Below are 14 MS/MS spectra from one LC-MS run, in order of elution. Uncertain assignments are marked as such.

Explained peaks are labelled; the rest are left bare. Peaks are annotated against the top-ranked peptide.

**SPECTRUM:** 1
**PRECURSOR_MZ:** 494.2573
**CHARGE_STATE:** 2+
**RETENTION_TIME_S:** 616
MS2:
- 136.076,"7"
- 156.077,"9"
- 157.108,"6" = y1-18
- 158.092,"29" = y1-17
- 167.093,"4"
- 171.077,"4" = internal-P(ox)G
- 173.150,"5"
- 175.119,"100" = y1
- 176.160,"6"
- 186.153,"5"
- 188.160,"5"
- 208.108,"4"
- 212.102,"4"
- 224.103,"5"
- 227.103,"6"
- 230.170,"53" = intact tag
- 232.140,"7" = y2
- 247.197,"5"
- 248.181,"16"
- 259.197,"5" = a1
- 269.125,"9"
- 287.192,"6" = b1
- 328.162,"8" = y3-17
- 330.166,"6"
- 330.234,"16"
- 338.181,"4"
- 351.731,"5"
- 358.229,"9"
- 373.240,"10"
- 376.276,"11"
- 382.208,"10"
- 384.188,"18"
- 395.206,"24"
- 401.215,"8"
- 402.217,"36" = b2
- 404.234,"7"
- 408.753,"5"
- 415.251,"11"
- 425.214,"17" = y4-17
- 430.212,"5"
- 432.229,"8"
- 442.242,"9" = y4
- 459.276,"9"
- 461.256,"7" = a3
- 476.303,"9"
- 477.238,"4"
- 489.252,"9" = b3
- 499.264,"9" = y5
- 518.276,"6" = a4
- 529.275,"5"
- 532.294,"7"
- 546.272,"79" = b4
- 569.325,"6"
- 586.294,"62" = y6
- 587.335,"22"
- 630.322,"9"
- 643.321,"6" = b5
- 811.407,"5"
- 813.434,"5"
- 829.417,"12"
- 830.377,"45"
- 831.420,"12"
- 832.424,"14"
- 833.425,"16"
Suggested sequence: (tmt)-GDSGPP(ox)GR, probability 75%; none of these, probability 25%
Observed mass: 986.500 Da

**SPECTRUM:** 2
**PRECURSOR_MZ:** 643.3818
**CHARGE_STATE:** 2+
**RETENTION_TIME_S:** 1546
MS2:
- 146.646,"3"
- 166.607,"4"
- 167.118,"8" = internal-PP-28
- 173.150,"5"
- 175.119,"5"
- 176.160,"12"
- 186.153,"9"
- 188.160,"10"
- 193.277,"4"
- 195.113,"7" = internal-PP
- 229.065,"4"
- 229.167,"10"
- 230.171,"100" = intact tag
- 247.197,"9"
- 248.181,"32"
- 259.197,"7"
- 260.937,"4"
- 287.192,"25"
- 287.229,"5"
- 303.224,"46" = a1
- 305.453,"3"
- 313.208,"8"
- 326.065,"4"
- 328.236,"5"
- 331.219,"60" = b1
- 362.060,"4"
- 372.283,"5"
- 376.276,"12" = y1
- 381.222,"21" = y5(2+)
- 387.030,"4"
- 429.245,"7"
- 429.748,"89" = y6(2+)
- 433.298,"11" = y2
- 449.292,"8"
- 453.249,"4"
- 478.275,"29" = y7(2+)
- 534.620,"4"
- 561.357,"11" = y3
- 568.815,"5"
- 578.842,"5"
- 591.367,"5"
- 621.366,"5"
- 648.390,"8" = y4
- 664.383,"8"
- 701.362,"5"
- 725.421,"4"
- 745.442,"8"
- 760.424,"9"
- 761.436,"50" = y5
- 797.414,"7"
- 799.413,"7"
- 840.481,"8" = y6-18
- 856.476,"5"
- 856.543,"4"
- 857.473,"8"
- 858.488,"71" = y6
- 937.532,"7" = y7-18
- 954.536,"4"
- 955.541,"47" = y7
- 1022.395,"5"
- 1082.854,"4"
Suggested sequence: (tmt)-TPPP(ox)SQGK(tmt), probability 70%; none of these, probability 30%
Observed mass: 1284.749 Da

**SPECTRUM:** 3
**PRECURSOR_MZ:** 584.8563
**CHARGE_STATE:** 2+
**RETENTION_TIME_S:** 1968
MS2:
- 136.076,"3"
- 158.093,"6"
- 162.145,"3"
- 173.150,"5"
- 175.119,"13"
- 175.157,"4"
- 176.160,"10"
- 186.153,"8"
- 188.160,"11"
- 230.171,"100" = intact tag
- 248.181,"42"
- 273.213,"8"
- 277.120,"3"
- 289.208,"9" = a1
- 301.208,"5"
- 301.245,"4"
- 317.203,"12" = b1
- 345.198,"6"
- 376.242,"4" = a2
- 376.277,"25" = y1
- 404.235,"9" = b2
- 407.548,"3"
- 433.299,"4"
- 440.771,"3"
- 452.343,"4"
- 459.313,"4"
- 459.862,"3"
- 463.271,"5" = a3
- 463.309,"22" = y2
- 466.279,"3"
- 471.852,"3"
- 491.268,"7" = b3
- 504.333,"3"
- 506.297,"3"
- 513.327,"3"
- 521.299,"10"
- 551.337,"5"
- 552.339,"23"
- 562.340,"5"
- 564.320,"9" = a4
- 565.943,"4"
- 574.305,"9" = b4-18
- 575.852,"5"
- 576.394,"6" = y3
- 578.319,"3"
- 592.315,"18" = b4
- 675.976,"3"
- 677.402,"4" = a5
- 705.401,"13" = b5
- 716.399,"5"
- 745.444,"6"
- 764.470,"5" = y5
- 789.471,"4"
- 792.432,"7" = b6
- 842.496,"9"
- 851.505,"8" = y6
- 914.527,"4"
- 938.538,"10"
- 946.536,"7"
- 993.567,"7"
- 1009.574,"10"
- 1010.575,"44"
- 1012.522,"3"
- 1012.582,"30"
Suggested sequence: (tmt)-SSSTISK(tmt) at M+1, probability 99%
Share of listed intensity explained: 43%
Observed mass: 1167.698 Da (M+1 peak)
Stretches of unproven order: none

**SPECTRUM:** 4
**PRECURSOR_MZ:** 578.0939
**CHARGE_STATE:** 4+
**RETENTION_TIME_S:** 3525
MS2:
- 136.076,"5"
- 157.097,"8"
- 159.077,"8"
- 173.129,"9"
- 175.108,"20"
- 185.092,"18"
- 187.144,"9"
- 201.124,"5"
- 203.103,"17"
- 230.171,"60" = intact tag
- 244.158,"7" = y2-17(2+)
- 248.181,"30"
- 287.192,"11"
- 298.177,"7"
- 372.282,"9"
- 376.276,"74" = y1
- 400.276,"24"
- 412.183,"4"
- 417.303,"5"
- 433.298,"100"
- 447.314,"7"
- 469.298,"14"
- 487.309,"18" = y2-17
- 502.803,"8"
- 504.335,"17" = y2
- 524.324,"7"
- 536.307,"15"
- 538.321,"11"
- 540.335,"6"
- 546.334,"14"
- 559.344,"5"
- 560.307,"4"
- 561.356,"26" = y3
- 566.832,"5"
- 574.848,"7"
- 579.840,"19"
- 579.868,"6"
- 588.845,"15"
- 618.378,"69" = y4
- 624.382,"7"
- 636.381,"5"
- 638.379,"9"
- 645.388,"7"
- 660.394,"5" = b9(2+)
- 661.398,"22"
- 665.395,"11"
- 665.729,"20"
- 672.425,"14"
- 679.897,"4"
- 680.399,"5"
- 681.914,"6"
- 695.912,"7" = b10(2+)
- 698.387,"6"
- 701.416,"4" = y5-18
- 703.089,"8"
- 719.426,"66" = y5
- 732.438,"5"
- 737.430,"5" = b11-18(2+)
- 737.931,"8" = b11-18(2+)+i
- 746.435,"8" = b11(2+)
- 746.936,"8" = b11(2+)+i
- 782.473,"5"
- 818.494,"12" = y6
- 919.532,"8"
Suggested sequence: (tmt)-TTICGK(tmt)GLSATVTGGQK(tmt), probability 99%
Precursor mass error: +3.1 ppm
Share of listed intensity explained: 41%
Source protein: Myelin proteolipid protein (Plp1, P60202)
Observed mass: 2308.346 Da
Stretches of unproven order: T1-S9

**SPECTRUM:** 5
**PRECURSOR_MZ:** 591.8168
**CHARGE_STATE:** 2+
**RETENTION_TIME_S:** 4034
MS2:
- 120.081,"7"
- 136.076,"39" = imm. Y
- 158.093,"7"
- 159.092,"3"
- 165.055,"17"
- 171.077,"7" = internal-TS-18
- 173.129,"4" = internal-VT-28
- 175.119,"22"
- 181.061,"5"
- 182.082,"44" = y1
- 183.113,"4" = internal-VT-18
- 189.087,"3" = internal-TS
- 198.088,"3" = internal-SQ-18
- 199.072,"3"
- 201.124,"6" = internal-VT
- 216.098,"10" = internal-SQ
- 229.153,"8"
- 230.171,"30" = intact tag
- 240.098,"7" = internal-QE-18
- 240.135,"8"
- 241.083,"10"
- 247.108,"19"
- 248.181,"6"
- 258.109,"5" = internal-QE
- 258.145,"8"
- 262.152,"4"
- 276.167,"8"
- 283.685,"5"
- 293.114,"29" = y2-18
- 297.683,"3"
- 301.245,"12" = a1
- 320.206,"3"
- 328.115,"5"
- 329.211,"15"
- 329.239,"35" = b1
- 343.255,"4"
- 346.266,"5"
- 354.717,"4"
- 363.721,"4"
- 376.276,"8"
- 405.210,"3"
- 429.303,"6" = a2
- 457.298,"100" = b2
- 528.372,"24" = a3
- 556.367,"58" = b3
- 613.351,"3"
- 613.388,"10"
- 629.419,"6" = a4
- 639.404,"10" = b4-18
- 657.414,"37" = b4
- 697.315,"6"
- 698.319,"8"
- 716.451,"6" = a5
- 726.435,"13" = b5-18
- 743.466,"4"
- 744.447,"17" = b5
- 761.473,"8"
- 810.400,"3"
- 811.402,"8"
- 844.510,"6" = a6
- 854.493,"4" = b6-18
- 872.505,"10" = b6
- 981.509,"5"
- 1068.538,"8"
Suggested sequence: (tmt)-VQVTSQEY, probability 99%
Precursor mass error: +5.0 ppm
Share of listed intensity explained: 67%
Source protein: Contactin-1 (Cntn1, P12960)
Observed mass: 1181.619 Da
Peptide ends: one end was not made by the enzyme
Stretches of unproven order: none

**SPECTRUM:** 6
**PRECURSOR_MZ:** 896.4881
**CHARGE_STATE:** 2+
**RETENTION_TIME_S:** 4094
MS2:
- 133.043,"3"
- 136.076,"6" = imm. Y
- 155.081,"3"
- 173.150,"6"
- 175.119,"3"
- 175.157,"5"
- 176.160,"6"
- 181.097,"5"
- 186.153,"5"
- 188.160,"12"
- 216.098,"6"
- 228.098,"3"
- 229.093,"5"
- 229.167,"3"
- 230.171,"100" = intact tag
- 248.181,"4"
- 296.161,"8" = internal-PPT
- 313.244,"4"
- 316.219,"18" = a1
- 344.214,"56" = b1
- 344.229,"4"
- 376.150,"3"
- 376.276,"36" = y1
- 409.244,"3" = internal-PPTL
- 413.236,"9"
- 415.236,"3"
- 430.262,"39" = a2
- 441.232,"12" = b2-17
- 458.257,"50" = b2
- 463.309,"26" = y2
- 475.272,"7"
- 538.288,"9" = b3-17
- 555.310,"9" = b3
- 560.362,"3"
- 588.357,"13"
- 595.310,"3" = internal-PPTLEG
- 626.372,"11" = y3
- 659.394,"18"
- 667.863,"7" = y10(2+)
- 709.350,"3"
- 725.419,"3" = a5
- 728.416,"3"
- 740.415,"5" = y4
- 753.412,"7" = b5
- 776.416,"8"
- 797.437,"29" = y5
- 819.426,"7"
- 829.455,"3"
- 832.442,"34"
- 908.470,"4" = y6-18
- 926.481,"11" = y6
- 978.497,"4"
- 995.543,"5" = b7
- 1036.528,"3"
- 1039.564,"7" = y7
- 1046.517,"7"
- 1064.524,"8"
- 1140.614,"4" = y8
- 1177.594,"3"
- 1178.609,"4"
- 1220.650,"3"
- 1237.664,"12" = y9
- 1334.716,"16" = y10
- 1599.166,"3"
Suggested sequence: (tmt)-NNPPTLEGNYSK(tmt), probability 99%
Precursor mass error: +2.7 ppm
Share of listed intensity explained: 69%
Source protein: Serine/threonine-protein kinase 24 (Stk24, Q99KH8)
Observed mass: 1790.962 Da
Stretches of unproven order: none

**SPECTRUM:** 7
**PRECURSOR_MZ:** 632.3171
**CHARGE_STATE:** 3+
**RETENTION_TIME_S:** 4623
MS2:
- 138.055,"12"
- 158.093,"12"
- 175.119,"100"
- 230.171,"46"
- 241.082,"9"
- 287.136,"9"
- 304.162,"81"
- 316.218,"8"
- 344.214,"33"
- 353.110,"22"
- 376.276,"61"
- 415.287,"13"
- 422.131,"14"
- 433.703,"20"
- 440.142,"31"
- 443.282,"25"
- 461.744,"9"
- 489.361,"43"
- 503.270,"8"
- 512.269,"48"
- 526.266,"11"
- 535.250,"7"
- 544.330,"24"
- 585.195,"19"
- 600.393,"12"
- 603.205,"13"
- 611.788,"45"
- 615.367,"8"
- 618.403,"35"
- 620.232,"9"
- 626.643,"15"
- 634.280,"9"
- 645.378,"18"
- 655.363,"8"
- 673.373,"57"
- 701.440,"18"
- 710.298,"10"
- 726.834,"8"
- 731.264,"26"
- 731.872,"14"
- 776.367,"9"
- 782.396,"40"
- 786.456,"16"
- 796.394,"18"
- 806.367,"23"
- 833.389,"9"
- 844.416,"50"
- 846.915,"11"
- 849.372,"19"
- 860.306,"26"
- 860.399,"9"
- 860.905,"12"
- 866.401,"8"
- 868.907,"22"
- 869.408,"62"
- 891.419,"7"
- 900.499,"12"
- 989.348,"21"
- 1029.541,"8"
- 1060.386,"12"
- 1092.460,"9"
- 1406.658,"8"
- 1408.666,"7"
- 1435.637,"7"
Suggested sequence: unknown
Observed mass: 1893.929 Da

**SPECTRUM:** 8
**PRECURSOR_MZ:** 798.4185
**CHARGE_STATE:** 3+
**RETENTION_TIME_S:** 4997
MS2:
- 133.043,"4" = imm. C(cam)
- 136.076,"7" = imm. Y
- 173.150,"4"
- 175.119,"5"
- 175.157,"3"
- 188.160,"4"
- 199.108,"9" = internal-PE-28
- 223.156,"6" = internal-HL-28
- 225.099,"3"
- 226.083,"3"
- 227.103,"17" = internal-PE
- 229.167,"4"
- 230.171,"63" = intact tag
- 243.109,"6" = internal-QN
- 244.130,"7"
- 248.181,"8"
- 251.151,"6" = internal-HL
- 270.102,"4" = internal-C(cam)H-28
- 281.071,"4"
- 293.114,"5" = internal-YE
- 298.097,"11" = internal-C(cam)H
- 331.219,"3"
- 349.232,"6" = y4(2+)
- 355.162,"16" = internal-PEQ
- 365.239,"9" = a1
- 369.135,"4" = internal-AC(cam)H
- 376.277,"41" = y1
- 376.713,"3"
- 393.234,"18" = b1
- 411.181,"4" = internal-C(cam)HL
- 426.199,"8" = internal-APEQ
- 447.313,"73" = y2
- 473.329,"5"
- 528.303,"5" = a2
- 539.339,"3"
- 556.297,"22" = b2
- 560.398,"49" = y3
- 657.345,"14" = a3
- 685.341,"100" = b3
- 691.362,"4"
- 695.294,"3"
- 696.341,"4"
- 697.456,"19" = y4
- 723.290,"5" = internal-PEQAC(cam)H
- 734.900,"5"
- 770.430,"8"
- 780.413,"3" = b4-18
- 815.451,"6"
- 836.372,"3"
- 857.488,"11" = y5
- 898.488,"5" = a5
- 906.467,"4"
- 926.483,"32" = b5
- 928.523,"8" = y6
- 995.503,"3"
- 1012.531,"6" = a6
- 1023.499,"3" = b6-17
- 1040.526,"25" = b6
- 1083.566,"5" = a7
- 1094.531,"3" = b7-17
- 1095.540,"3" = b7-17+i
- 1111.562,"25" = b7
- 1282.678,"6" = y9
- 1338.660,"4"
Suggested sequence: (tmt)-YYEIQNAPEQAC(cam)HLAK(tmt), probability 99%
Precursor mass error: +3.6 ppm
Share of listed intensity explained: 86%
Source protein: 14-3-3 protein gamma (Ywhag, P61982)
Observed mass: 2392.234 Da
Peptide ends: one end was not made by the enzyme
Stretches of unproven order: I4-Q5, P8-Q10

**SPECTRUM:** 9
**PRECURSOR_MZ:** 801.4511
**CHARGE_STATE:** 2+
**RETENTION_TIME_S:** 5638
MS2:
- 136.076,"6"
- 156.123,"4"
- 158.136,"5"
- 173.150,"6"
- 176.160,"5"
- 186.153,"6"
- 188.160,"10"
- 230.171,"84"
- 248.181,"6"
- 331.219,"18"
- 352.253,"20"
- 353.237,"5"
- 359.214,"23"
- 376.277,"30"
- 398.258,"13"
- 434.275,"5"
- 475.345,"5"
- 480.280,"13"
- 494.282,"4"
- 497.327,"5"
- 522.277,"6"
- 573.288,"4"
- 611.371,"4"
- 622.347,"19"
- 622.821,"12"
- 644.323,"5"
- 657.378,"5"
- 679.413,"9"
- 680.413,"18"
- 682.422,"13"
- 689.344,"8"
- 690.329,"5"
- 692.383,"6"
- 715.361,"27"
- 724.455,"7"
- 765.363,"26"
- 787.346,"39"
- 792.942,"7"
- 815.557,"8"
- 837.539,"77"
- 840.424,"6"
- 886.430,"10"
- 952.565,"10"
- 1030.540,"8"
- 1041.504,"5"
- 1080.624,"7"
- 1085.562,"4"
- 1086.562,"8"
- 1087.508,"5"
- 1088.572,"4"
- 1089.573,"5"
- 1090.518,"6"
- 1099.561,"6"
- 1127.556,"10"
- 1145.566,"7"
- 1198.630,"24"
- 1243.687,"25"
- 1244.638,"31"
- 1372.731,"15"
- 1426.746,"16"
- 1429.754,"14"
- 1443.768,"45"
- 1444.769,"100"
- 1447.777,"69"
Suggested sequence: unknown
Observed mass: 1600.888 Da

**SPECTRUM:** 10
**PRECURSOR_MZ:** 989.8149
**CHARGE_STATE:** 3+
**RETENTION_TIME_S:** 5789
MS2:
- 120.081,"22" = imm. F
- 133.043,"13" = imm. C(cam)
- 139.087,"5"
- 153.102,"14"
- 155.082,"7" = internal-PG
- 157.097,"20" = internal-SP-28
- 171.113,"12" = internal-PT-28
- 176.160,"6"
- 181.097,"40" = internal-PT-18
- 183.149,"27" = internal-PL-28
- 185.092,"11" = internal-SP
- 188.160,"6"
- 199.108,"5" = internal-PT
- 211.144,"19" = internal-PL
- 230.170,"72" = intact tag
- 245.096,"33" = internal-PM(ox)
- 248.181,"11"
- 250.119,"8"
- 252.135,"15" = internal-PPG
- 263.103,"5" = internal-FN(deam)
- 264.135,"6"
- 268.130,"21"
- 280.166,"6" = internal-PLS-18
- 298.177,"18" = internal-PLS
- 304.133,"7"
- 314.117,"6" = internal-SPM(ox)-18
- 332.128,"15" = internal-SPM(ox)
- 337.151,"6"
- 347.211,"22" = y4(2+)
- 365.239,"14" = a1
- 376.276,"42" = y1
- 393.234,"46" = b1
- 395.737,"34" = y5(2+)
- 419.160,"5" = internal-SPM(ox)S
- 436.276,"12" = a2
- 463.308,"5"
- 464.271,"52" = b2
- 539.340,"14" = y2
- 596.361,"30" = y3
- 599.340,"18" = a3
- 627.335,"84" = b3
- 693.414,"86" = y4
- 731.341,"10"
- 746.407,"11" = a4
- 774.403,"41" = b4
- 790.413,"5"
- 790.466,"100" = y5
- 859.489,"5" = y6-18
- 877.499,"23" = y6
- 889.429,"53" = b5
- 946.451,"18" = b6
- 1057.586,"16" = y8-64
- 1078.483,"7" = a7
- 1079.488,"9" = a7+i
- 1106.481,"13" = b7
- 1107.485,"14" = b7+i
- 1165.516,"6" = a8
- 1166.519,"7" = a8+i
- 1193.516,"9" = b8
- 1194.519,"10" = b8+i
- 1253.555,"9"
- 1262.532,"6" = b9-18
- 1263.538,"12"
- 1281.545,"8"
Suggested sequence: (tmt)-YAYFN(deam)GC(cam)SSPTAPLSPM(ox)SPPGYK(tmt), probability 60%; (tmt)-YAYFN(deam)GC(cam)SSP(ox)TAPLSPMSPPGYK(tmt), probability 10%; (tmt)-YAYFN(deam)GC(cam)SSPTAP(ox)LSPMSPPGYK(tmt), probability 10%; (tmt)-YAYFN(deam)GC(cam)SSPTAPLSP(ox)MSPPGYK(tmt), probability 10%
Source protein: Gap junction alpha-1 protein (Gja1, P23242)
Observed mass: 2966.423 Da

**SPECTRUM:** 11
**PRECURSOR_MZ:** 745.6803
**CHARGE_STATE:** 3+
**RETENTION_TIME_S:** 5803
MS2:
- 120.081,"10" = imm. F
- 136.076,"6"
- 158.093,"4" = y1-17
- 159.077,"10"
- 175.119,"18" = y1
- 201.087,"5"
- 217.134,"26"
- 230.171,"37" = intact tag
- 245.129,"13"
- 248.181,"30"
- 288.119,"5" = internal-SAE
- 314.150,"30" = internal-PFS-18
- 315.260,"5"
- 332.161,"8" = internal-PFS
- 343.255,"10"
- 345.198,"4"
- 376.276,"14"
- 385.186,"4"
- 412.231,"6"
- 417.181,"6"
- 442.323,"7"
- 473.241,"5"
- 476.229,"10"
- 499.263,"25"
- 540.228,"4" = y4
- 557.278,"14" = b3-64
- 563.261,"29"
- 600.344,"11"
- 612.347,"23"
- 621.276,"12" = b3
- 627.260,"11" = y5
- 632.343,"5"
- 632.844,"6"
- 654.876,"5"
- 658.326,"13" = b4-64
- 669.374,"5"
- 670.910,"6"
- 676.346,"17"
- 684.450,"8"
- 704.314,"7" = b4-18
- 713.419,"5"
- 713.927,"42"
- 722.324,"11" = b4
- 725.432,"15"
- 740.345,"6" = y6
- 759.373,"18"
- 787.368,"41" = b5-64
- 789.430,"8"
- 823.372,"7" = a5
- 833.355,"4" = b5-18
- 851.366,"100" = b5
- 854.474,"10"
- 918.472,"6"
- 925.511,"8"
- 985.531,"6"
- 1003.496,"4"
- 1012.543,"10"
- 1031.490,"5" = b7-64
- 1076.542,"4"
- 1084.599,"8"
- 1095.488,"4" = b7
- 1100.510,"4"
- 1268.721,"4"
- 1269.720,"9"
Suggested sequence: (tmt)-M(ox)EDTEPFSAELLSAMM(diox)R, probability 50%; (tmt)-M(ox)EDTEPFSAELLSAM(diox)MR, probability 35%
Source protein: Guanine nucleotide-binding protein G(o) subunit alpha (Gnao1, P18872)
Observed mass: 2234.019 Da

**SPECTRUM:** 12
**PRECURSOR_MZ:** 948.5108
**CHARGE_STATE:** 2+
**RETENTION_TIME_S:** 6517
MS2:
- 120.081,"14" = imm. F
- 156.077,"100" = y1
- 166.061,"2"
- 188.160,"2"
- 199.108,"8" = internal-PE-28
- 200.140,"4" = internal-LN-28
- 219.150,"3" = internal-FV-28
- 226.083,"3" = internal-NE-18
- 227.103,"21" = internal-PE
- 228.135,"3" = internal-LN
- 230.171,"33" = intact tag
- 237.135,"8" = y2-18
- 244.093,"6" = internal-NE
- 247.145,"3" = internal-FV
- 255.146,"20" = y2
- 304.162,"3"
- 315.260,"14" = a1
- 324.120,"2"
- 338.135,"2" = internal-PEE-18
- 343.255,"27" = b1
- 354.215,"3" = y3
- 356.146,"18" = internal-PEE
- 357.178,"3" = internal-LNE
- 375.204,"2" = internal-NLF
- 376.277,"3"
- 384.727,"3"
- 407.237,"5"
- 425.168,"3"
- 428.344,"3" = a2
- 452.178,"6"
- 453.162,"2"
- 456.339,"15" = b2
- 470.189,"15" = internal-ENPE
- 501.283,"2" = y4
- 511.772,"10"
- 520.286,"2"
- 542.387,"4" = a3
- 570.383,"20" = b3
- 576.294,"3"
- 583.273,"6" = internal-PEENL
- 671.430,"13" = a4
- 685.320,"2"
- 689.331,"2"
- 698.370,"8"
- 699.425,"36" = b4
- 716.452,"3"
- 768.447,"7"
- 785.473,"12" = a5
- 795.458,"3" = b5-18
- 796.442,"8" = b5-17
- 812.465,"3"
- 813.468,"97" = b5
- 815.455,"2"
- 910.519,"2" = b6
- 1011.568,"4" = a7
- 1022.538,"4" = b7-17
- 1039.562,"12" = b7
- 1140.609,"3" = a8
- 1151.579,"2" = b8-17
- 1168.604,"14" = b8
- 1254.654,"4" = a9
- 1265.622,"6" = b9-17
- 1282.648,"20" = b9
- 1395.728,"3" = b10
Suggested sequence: (tmt)-ILNENPEENLFVVH, probability 99%
Precursor mass error: +4.2 ppm
Share of listed intensity explained: 89%
Source protein: Ermin (Ermn, Q5EBJ4)
Observed mass: 1895.007 Da
Peptide ends: one end was not made by the enzyme
Stretches of unproven order: none

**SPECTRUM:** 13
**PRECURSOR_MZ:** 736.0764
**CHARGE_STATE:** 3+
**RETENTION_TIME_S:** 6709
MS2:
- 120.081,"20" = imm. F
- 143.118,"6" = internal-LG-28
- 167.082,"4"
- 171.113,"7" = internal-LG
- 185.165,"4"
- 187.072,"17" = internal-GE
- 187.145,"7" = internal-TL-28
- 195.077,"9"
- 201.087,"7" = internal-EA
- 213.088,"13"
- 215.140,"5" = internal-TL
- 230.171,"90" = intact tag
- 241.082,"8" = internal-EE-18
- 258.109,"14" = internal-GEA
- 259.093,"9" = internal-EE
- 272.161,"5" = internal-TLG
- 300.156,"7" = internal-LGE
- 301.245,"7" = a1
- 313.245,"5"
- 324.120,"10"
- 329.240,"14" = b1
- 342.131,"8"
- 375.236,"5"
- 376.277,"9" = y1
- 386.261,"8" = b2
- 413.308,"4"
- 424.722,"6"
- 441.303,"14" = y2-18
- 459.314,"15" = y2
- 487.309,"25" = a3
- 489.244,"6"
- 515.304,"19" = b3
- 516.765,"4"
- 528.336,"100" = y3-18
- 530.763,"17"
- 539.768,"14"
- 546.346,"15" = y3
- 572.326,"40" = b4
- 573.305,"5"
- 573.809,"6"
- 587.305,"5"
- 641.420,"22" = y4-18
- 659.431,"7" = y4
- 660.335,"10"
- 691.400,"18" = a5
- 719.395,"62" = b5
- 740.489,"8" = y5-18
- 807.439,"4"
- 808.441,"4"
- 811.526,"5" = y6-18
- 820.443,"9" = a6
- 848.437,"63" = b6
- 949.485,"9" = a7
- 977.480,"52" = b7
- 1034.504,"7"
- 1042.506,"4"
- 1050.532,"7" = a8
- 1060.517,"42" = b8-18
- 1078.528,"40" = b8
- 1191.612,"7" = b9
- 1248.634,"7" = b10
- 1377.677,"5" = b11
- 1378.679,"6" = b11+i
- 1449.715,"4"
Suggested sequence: (tmt)-VGEGFEETLGEAVIST(-h2o)K(tmt), probability 45%; (tmt)-VGEGFEETLGEAVLST(-h2o)K(tmt), probability 45%
Observed mass: 2205.207 Da

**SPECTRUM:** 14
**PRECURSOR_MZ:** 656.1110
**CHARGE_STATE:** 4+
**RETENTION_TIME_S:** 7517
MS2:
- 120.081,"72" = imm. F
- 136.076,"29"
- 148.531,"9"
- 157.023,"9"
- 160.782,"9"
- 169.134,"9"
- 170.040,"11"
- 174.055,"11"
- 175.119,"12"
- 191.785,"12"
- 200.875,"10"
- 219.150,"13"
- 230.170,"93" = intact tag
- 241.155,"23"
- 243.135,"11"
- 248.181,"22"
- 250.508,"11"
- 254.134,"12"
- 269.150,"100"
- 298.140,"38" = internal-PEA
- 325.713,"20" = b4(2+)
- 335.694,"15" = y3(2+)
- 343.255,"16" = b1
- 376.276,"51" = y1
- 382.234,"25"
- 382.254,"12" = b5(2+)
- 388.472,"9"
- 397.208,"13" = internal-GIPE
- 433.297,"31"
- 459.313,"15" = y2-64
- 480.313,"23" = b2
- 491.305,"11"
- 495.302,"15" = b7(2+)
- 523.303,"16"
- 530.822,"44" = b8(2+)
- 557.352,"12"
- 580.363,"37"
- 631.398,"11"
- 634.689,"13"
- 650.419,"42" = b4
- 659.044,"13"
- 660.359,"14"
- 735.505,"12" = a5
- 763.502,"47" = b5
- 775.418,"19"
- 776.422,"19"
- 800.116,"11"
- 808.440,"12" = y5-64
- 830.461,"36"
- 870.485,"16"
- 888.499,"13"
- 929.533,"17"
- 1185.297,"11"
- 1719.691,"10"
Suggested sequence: (tmt)-LHLGIPEAVFVEDVDSFM(ox)K(tmt) at M+1, probability 99%
Share of listed intensity explained: 45%
Source protein: Prefoldin subunit 3 (Vbp1, P61759)
Observed mass: 2620.415 Da (M+1 peak)
Stretches of unproven order: L3-G4, P6-E7, V9-S16, F17-M18

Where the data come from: The sample was obtained from Mus musculus. Sample details: material: spinal cord, Triton X-100 insoluble fraction; extract: 0.5% Triton X-100 insoluble fraction. The peptides result from digestion with trypsin. Acquisition instrument: Orbitrap Fusion Lumos.